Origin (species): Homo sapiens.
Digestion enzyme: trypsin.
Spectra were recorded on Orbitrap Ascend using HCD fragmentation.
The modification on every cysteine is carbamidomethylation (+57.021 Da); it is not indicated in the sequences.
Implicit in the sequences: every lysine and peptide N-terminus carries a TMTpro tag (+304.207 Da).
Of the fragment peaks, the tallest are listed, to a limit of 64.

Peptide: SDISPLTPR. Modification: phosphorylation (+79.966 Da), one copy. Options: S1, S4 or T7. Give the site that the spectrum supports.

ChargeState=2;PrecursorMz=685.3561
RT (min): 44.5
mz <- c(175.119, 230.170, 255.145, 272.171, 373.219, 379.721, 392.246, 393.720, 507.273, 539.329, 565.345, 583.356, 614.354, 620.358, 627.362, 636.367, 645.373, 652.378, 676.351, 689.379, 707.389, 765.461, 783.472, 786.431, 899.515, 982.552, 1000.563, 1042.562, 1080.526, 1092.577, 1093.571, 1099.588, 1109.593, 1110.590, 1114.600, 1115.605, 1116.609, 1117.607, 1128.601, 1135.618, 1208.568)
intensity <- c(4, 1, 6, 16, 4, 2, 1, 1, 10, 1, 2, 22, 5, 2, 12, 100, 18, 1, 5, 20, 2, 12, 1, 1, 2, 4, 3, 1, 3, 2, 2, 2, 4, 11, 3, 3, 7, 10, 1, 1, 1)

Localization to S4 is in line with b(2) at 507.273 and b(3) at 620.358; localization to S1 is not. The ions y(3) at 373.219 and y(5) at 583.356 fit S4 and not T7. The position is S4, as in SDIS[Phospho]PLTPR.

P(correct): 99%
Explained peaks: y(1) at 175.119; y(2)-NH3 at 255.145; y(2) at 272.171; y(3) at 373.219; b(1) at 392.246; b(2) at 507.273; y(5)-H2O at 565.345; y(5) at 583.356; b(3) at 620.358; p-H3PO4(2+) at 636.367; y(6)-H3PO4 at 652.378; p-H2O(2+) at 676.351; b(4)-H3PO4 at 689.379; y(7)-H3PO4 at 765.461; b(5)-H3PO4 at 786.431; b(6)-H3PO4 at 899.515; b(7)-H3PO4 at 1000.563; b(7)-H2O at 1080.526